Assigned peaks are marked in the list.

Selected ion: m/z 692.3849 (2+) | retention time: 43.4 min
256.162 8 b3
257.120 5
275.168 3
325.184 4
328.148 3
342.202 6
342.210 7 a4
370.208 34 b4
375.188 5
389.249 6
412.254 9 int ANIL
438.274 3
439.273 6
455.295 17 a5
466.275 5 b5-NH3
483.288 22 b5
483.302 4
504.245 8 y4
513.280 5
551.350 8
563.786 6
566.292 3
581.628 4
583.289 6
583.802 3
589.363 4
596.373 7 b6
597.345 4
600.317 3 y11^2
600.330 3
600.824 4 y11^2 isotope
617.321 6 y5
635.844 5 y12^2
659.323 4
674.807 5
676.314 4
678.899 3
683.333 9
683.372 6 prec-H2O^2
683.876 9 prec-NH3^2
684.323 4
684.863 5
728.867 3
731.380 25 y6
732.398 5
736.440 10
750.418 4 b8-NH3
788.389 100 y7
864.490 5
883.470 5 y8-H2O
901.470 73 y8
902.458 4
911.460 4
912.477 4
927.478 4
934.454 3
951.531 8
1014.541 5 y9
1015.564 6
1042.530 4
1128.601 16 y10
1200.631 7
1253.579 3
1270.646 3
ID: IAANILGNIENNK - 99%
Modified residues: none
Mass error: +2.5 ppm
Intensity explained: 66%
Backbone bonds with an ion: 9 of 12
Order not shown by the fragments: E10-K13

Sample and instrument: The sample originates from Candidatus Lokiarchaeum ossiferum. Sample details: material: formaldehyde-crosslinked cell lysate; treatment: IgG beads (control); extract: immunoprecipitation, on-bead digest. The digestion used trypsin. The instrument used was timsTOF HT.